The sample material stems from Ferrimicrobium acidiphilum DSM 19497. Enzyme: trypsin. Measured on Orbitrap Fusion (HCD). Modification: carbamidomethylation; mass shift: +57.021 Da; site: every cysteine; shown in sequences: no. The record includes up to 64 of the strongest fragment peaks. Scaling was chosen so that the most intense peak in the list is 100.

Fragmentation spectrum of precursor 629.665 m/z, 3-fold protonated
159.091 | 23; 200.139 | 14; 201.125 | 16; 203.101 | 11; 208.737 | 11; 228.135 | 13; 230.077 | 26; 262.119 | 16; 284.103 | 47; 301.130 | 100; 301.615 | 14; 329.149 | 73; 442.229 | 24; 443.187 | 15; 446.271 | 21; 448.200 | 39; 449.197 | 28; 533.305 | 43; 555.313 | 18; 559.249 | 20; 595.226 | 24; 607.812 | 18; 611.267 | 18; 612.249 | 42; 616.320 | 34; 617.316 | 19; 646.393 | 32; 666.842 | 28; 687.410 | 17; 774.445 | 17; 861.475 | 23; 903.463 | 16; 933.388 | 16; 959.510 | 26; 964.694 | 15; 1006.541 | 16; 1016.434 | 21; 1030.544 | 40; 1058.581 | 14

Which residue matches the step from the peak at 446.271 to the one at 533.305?
Between the peaks lies a gap of 87.034, matching serine (S), for which the residue mass is 87.032.

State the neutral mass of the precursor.
1885.973 Da, from (m/z − 1.00728) × 3.

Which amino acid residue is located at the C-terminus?
Arginine, i.e. R.

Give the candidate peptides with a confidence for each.
DNVLLTPSDASGALSGITR 99%

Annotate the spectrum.
230.077: b2
329.149: b3
442.229: b4
446.271: y4
533.305: y5
555.313: b5
607.812: y13-NH3++
616.320: y13++
646.393: y6
666.842: y14++
774.445: y8
861.475: y9

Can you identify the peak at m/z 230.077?
m/z 230.077, ion b2, the first 2 residues (DN), charge 1+.

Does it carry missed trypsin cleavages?
There are none.

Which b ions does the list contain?
b2, b3, b4 and b5.

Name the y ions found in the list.
y4, y5, y6, y8, y9, y13 and y14.